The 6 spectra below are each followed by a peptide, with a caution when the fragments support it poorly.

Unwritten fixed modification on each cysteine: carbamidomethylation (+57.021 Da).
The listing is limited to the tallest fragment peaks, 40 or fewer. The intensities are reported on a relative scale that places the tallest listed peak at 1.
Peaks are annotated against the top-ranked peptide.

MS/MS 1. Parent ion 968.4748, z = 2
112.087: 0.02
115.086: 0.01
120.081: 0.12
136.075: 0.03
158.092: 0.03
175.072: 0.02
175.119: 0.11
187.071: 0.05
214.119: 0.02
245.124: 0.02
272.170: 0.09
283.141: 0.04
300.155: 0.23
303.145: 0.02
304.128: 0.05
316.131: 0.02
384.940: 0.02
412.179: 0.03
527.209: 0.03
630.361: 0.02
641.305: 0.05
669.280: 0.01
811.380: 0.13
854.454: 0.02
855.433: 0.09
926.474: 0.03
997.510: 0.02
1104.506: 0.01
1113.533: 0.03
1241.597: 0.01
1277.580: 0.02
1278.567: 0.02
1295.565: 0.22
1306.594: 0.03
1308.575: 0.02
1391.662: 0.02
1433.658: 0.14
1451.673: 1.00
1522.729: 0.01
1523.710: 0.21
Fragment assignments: 175.12 is y1+ +R, 272.17 is y2+ +P, 855.43 is y8+, 926.47 is y9+ +A, 997.51 is y10+ +A, 1523.71 is y15+, 187.07 is b2+ +GE, 300.16 is b3+ +I, 158.09 is y1-NH3+, 283.14 is int. PGQ, 527.21 is int. PGQED, 112.09 is R-NH3 immonium
Likeliest peptide: GEIIPGQEDAAPSNVGQ(+0.98)PR
Posterior probability: 55%
Alternative assignments: GEIIPGQEDAAPSN(+0.98)VGQPR - 40%
Source protein: Small ribosomal subunit protein uS3 (rpsC, Q31L13); Precursor neutral mass: 1934.935 Da

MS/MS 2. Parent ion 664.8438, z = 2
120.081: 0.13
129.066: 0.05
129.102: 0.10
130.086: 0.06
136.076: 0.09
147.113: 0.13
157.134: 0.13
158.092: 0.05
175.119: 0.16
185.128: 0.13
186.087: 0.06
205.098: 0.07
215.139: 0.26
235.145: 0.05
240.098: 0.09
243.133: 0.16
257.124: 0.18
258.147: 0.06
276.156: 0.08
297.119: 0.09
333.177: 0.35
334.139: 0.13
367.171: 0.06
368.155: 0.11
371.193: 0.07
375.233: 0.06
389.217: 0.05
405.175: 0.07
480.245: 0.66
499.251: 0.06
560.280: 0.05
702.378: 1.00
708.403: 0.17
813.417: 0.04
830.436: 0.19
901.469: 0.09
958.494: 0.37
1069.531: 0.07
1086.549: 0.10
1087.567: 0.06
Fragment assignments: 175.12 is y1+ +R, 375.23 is y3+ +TV, 702.38 is y6+ +PTE, 830.44 is y7+ +Q, 901.47 is y8+ +A, 958.49 is y9+ +G, 1086.55 is y10+ +Q, 243.13 is b2+ +LQ(+0.98), 371.19 is b3+ +Q, 499.25 is b5+ +GA, 158.09 is y1-NH3+, 813.42 is y7-NH3+, 1069.53 is y10-NH3+, 215.14 is a2+, 129.07 is int. GA, 186.09 is int. QG, 257.12 is int. QGA
Likeliest peptide: LQ(+0.98)QGAQPTETVR
Posterior probability: 98%
Calculated monoisotopic mass: 1327.6732 Da; Error: -0.1 ppm; Explained intensity: 50%; Source protein: Small ribosomal subunit protein bS16 (rpsP, Q31MB7); Precursor neutral mass: 1327.673 Da

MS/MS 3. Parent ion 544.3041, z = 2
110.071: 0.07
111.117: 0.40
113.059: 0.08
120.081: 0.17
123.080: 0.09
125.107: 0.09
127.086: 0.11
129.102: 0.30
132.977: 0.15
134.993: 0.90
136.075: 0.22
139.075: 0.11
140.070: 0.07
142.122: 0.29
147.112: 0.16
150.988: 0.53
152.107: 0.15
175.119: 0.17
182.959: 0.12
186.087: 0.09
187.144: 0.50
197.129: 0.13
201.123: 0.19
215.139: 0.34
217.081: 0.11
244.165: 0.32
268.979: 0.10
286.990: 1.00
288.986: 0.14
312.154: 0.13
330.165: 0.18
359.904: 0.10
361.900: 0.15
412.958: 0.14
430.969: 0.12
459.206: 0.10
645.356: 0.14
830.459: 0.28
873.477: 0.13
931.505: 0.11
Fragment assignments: 147.11 is y1+ +K, 244.17 is y2+ +P, 645.36 is y5+ +ETK(+43.01), 215.14 is b2+ +LT, 330.17 is b3+ +D, 129.10 is y1-H2O+, 197.13 is b2-H2O+, 312.15 is b3-H2O+, 187.14 is a2+, 459.21 is int. TDLE
Likeliest peptide: LTDLETK(+43.01)PK
Posterior probability: 90%
Calculated monoisotopic mass: 1086.5921 Da; Error: +1.4 ppm; Explained intensity: 27%; Source protein: ATP synthase subunit beta (atpD, Q31KS4); Precursor neutral mass: 1086.594 Da

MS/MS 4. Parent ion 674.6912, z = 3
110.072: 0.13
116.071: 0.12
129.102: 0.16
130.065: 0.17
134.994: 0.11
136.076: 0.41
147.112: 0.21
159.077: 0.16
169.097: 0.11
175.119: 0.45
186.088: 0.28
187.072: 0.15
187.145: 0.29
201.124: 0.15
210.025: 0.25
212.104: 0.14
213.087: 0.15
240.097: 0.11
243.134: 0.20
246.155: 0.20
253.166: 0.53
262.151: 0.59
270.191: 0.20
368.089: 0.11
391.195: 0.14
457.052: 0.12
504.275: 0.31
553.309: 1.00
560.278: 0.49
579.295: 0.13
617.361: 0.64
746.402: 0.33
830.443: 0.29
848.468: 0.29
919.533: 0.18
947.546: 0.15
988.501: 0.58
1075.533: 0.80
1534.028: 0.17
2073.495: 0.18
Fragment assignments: 175.12 is y1+ +R, 262.15 is y2+ +S, 391.20 is y3+ +E, 504.28 is y4+ +L, 617.36 is y5+ +L, 746.40 is y6+ +Q(+0.98), 988.50 is y9+ +GGQ, 1075.53 is y10+ +S, 270.19 is b2+ +LR, 553.31 is b5+ +PGE, 848.47 is b8+ +PPT, 947.55 is b9+ +V, 579.30 is y11-NH3++, 253.17 is b2-NH3+, 830.44 is b8-H2O+, 919.53 is a9+, 159.08 is int. GE-CO, 186.09 is int. GQ, 187.07 is int. GE, 201.12 is int. TV, 243.13 is int. Q(+0.98)L
Likeliest peptide: LRPGEPPTVSGGQQ(+0.98)LLESR
Posterior probability: 98%
Calculated monoisotopic mass: 2021.0542 Da; Error: -1.2 ppm; Explained intensity: 67%; Precursor neutral mass: 2021.052 Da

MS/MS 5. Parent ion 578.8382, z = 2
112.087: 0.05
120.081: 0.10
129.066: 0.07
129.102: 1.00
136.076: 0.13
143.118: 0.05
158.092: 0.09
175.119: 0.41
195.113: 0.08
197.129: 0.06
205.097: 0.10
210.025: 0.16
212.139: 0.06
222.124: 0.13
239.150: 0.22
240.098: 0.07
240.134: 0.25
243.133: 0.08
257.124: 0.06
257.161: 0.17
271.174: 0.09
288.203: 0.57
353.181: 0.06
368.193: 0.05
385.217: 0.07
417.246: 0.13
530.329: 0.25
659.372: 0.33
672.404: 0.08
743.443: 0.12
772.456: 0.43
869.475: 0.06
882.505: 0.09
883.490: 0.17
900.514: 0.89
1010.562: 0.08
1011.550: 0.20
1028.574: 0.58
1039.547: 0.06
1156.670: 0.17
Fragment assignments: 175.12 is y1+ +R, 288.20 is y2+ +L, 417.25 is y3+ +E, 530.33 is y4+ +L, 659.37 is y5+ +E, 869.48 is b7+, 158.09 is y1-NH3+, 271.17 is y2-NH3+, 1156.67 is precursor+, 112.09 is R-NH3 immonium
Likeliest peptide: Q(+0.98)VIRELELR
Posterior probability: 70%
Alternative assignments: QVR(+0.98)IELELR - 10%; none of these - 20%
Precursor neutral mass: 1155.662 Da

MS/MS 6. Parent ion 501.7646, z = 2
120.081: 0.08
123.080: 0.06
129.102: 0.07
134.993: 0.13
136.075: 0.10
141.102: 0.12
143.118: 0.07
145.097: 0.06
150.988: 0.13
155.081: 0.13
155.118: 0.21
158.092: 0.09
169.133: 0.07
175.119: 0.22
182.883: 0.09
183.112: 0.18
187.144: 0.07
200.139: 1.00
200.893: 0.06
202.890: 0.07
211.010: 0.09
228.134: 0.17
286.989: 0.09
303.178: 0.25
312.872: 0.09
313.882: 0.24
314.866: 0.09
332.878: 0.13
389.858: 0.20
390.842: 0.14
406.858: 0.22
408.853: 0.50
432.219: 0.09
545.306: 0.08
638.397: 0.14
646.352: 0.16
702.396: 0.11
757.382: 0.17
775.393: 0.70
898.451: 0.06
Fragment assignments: 175.12 is y1+ +R, 303.18 is y2+ +Q, 432.22 is y3+ +Q(+0.98), 545.31 is y4+ +I, 646.35 is y5+ +T, 775.39 is y6+ +E, 228.13 is b2+ +NI, 158.09 is y1-NH3+, 757.38 is y6-H2O+, 200.14 is a2+
Likeliest peptide: NIETIQ(+0.98)QR
Posterior probability: 95%
Alternative assignments: NIETIQQ(+0.98)R - 5%
Calculated monoisotopic mass: 1001.5142 Da; Error: +0.5 ppm; Explained intensity: 44%; Precursor neutral mass: 1001.515 Da

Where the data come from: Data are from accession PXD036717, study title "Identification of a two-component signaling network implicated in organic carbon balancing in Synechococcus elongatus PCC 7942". The sample was sourced from Synechococcus elongatus PCC 7942 = FACHB-805. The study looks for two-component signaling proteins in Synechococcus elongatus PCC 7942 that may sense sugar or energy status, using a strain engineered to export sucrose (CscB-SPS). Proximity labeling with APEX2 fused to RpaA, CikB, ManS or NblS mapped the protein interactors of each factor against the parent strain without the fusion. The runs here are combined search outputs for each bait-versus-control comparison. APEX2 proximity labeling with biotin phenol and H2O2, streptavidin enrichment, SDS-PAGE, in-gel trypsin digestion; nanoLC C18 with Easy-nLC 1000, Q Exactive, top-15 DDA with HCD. The peptides result from digestion with trypsin. Tandem mass spectra were obtained on Q Exactive. The peak lists were processed by MaxQuant, which moves fragments of known charge to their 1+ m/z.